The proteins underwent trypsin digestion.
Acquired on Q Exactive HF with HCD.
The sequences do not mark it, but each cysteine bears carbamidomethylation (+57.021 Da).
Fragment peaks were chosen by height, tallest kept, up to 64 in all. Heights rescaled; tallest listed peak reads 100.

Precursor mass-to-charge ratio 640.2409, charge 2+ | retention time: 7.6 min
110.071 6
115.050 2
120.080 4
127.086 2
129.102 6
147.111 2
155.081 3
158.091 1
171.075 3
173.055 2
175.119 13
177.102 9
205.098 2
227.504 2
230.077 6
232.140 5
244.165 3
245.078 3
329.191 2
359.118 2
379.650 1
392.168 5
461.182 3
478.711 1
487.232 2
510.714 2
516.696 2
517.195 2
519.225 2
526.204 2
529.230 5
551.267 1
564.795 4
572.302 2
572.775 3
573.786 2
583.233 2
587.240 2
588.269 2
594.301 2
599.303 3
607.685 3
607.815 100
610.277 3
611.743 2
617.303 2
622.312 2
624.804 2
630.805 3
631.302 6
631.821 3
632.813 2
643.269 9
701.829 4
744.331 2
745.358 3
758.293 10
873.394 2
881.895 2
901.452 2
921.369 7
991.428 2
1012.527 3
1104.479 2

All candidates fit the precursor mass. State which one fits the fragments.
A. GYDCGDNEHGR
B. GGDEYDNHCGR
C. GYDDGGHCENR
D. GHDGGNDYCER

Choice B, GGDEYDNHCGR. The matched b and y ions number 2 for A, 12 for B, 1 for C and 1 for D.

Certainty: secure, 99%
Fragment assignments: 110.071 (imm. H), 115.050 (b2), 158.091 (y1-NH3), 175.119 (y1), 230.077 (b3), 232.140 (y2), 359.118 (b4), 379.650 (y6++), 392.168 (y3), 461.182 (y7++), 516.696 (y8-H2O++), 517.195 (y8-NH3++), 529.230 (y4), 643.269 (y5), 758.293 (y6), 921.369 (y7)